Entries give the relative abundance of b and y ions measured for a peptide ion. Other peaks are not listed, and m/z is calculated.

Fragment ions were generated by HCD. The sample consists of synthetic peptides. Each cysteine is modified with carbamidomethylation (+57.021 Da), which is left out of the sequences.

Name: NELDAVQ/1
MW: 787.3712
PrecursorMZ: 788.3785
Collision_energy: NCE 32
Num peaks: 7
147.076 28 y1
244.093 100 b2
246.145 14 y2
357.177 42 b3
472.204 43 b4
543.241 39 b5
642.309 8 b6

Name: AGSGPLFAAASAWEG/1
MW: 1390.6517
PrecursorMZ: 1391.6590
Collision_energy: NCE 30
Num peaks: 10
273.119 16 b4
391.161 21 y3
483.256 50 b6
630.325 100 b7
701.362 93 b8
772.399 84 b9
843.436 72 b10
930.468 31 b11
1001.505 28 b12
1316.627 21 b14

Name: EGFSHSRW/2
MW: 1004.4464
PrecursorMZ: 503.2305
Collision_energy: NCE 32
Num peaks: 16
187.071 20 b2
205.097 19 y1
293.148 44 y4²⁺
334.140 5 b3
336.664 44 y5²⁺
361.198 12 y2
401.186 66 b7²⁺
410.198 35 y6²⁺
438.709 30 y7²⁺
448.230 88 y3
558.231 2 b5
585.289 72 y4
672.321 100 y5
801.364 11 b7
819.390 22 y6
876.411 12 y7

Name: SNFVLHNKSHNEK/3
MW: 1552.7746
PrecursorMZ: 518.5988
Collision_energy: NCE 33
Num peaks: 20
147.113 22 y1
202.082 74 b2
276.155 6 y2
307.648 4 y5²⁺
349.151 19 b3
390.198 16 y3
428.717 6 y7²⁺
448.219 4 b4
497.247 57 y8²⁺
527.257 11 y4
553.789 74 y9²⁺
603.323 58 y10²⁺
614.289 19 y5
676.857 100 y11²⁺
704.342 4 b12²⁺
733.879 13 y12²⁺
742.384 9 y6
856.427 25 y7
993.486 11 y8
1106.570 8 y9

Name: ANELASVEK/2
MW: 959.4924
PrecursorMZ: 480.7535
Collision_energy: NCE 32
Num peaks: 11
147.113 15 y1
186.087 52 b2
276.155 25 y2
315.130 23 b3
375.224 13 y3
428.214 8 b4
462.256 36 y4
533.293 100 y5
646.377 47 y6
775.420 42 y7
889.463 5 y8

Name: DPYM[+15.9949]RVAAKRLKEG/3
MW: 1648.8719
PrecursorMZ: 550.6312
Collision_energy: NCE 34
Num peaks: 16
205.082 4 y2
213.087 21 b2
340.147 8 b5²⁺
376.150 4 b3
425.200 8 b7²⁺
436.769 4 y8²⁺
486.303 4 y9²⁺
564.354 12 y10²⁺
602.362 12 y5
637.872 42 y11²⁺
719.403 100 y12²⁺
723.406 8 b12²⁺
730.457 12 y6
767.930 8 y13²⁺
801.494 21 y7
872.531 12 y8

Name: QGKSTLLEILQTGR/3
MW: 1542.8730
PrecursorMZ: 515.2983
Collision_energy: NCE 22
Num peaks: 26
175.119 2 y1
231.127 4 y4²⁺
232.140 9 y2
287.669 20 y5²⁺
308.177 3 b6²⁺
333.188 31 y3
344.211 18 y6²⁺
364.719 12 b7²⁺
408.732 6 y7²⁺
429.240 50 b8²⁺
461.247 100 y4
465.274 5 y8²⁺
485.782 64 b9²⁺
542.324 16 b10²⁺
574.331 90 y5
606.353 8 b11²⁺
615.346 16 b6
656.877 3 b12²⁺
687.415 40 y6
708.414 2 y13²⁺
728.430 12 b7
816.457 29 y7
857.473 42 b8
929.541 3 y8
970.557 19 b9
1083.641 3 b10

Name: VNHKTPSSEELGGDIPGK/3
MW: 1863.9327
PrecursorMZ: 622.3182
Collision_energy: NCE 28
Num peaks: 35
147.113 4 y1
204.134 6 y2
214.119 8 b2
301.187 82 y3
351.178 8 b3
378.716 8 y8²⁺
382.706 3 b7²⁺
414.271 18 y4
426.222 4 b8²⁺
479.272 4 b4
490.743 16 b9²⁺
529.298 3 y5
551.275 8 y11²⁺
555.265 60 b10²⁺
580.320 10 b5
586.320 17 y6
594.791 3 y12²⁺
611.807 38 b11²⁺
640.318 8 b12²⁺
643.341 100 y7
668.828 1 b13²⁺
693.841 1 y14²⁺
726.342 31 b14²⁺
756.425 32 y8
757.888 8 y15²⁺
764.405 3 b7
782.884 17 b15²⁺
826.418 16 y16²⁺
851.437 3 b8
883.439 3 y17²⁺
885.468 14 y9
980.480 4 b9
1014.510 3 y10
1101.542 3 y11
1109.522 8 b10

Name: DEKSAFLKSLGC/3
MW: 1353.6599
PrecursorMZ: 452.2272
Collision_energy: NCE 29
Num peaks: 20
179.048 100 y1
236.070 48 y2
245.077 11 b2
339.186 3 y6²⁺
349.154 5 y3
373.172 6 b3
412.720 2 y7²⁺
436.186 8 y4
460.204 8 b4
503.764 9 b9²⁺
531.241 32 b5
555.802 6 y10²⁺
560.306 5 b10²⁺
564.281 68 y5
588.817 7 b11²⁺
677.365 33 y6
678.309 28 b6
791.393 15 b7
824.433 2 y7
919.488 2 b8